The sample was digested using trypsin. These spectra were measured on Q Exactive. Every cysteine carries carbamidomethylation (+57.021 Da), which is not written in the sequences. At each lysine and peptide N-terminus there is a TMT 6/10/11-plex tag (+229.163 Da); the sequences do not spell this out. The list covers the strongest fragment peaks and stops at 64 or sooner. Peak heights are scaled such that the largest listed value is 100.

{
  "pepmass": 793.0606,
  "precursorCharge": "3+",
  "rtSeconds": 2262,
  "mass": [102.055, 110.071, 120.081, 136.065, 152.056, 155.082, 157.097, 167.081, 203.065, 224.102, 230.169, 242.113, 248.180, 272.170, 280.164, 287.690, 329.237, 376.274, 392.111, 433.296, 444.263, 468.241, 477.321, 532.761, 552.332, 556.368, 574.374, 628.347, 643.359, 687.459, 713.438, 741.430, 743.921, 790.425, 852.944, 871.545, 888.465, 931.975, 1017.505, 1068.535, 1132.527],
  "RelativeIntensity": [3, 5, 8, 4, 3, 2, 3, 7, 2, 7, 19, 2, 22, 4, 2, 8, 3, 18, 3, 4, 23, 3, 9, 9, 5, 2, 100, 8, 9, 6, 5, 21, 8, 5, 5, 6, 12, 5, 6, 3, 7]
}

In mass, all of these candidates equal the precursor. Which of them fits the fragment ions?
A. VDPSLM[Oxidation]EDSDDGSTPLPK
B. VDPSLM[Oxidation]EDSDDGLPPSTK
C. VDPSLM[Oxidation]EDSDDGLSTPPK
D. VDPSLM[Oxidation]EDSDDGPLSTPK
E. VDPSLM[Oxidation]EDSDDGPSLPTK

Option E.

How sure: 0.90
Fragment matches:
| m/z | ion |
|---|---|
| 102.055 | imm. E |
| 155.082 | int GP |
| 203.065 | int DS |
| 224.102 | int GPS-H2O |
| 230.169 | tag ion |
| 242.113 | int GPS |
| 287.690 | y3²⁺ |
| 329.237 | b1 |
| 376.274 | y1 |
| 392.111 | int M[Oxidation]ED |
| 444.263 | b2 |
| 477.321 | y2 |
| 556.368 | y3-H2O |
| 574.374 | y3 |
| 628.347 | b4 |
| 687.459 | y4 |
| 713.438 | a5 |
| 741.430 | b5 |
| 871.545 | y6 |
| 888.465 | b6 |
| 1017.505 | b7 |
| 1068.535 | b8-CH4SO |
| 1132.527 | b8 |